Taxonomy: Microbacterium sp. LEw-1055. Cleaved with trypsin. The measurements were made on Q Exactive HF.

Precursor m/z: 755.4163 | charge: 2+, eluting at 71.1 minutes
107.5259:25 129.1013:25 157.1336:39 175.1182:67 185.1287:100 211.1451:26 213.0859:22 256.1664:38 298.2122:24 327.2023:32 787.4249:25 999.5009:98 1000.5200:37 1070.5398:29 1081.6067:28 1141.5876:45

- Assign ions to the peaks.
  157.1336 -> a2; 175.1182 -> y1; 185.1287 -> b2; 213.0859 -> int(PD); 256.1664 -> int(LAA); 298.2122 -> b3; 327.2023 -> int(LAAA); 787.4249 -> y7; 999.5009 -> y9; 1070.5398 -> y10; 1141.5876 -> y11

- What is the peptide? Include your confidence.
  1. ALLAAAPDLETTPAR 99%

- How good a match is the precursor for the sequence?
  Referenced to the computed m/z of 755.4172, the error is -1.2 ppm.

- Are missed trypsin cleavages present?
  The peptide contains none.